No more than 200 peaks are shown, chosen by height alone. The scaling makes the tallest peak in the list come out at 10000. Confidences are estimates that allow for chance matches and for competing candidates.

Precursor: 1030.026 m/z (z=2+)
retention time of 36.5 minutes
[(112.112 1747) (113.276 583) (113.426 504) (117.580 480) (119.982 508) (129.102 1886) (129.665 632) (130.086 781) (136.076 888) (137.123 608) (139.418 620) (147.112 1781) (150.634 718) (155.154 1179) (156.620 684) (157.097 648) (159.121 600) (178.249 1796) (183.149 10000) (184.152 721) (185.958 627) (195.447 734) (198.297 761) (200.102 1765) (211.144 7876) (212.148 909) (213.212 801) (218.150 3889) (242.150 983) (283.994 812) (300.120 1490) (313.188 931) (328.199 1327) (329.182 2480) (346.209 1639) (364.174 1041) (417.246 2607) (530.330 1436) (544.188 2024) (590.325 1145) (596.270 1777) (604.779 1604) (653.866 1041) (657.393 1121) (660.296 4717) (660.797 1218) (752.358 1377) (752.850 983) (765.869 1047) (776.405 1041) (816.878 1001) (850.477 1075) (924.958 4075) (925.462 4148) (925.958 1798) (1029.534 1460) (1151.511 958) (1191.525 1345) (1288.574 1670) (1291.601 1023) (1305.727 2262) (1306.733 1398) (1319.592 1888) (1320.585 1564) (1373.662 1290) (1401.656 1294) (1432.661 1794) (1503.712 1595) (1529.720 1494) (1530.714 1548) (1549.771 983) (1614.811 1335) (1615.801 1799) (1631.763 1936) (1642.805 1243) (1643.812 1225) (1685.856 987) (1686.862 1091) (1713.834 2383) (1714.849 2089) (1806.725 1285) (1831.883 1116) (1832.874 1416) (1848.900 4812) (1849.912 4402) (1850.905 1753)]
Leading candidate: [Delta:H(2)C(2)]-LAPSDEDTRYNLQLAQAK, 85%
Mods: an acetaldehyde adduct on the N-terminus; Monoisotopic mass: 2058.0382 Da; Share of listed intensity explained: 66%; Backbone bonds with an ion: 9 of 17; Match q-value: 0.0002; Observed mass: 2058.037 Da; Residues whose order the peaks leave open: L1-A2, P3-D7, T8-N11
Peak assignments:
112.112: a1+
129.102: y1-H2O+
130.086: y1-NH3+
136.076: imm(Y)
147.112: y1+
183.149: a2+
184.152: a2+ M+1
200.102: internal AQ
211.144: b2+
212.148: b2+ M+1
218.150: y2+
242.150: internal LQ
300.120: internal PSD
313.188: internal QLA
328.199: y3-H2O+
329.182: y3-NH3+
346.209: y3+
417.246: y4+
530.330: y5+
544.188: internal PSDED
924.958: y16++
925.462: y16++ M+1
925.958: y16++ M+2
1288.574: b11+
1305.727: y11+
1306.733: y11+ M+1
1373.662: a12+
1401.656: b12+
1529.720: b13+
1530.714: b13+ M+1
1614.811: a14+
1615.801: a14+ M+1
1642.805: b14+
1643.812: b14+ M+1
1685.856: a15+
1686.862: a15+ M+1
1713.834: b15+
1714.849: b15+ M+1
1831.883: y16-NH3+
1832.874: y16-NH3+ M+1
1848.900: y16+
1849.912: y16+ M+1
1850.905: y16+ M+2

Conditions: Species: Prevotella intermedia ATCC 25611 = DSM 20706. The sample: strain: ATCC 25611. Cleaved with trypsin. The spectra were recorded on Orbitrap Fusion Lumos.